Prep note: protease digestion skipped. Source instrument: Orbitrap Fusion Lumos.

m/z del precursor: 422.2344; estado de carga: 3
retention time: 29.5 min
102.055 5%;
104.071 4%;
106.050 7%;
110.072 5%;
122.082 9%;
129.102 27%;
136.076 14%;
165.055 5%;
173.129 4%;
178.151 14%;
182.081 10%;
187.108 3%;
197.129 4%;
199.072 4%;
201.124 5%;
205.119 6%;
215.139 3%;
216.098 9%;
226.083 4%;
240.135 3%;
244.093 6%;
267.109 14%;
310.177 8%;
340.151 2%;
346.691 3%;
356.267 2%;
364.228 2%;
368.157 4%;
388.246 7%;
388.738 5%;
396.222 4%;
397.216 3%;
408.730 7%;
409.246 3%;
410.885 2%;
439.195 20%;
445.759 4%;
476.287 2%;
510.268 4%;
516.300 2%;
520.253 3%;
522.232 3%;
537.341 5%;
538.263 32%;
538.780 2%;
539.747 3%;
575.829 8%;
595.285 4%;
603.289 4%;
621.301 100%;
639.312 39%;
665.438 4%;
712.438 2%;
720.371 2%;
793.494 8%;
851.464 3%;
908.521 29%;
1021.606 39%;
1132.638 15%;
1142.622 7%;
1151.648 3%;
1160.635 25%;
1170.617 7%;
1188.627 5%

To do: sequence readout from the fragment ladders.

Given a precursor m/z of 422.2344 and a charge of 3+, the neutral mass equals 1263.681 Da.

y series, read from the C-terminus, beginning at water plus a proton (19.018):
y1 182.081: +163.063 = Y
y2 310.177: +128.096 = K
y3 409.246: +99.069 = V
y4 537.341: +128.095 = K
y5 665.438: +128.097 = K
y6 793.494: +128.056 = Q
y7 908.521: +115.027 = D
y8 1021.606: +113.085 = L/I
Intact peptide (MH+) less the final y ion: 243.08 = a gap consistent with D + Q, or E + N, or G + W

From these steps alone: <gap 243.08>LDQKKVKY. Mass does not tell L from I, so L stands for either.

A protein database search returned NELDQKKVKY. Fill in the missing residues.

Gap 243.08 -> NE (243.086)
Its calculated mass is 1263.682 Da, and the precursor gives 1263.681.

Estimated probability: 99%
Annotated peaks:
182.081 → y1
310.177 → y2
409.246 → y3
537.341 → y4
665.438 → y5
793.494 → y6
908.521 → y7
1021.606 → y8
575.829 → y9(2+)
244.093 → b2
388.738 → y6-17(2+)
445.759 → y7-18(2+)
1132.638 → y9-18
226.083 → b2-18
340.151 → b3-17
216.098 → a2
356.267 → KKV internal
102.055 → immonium E
136.076 → immonium Y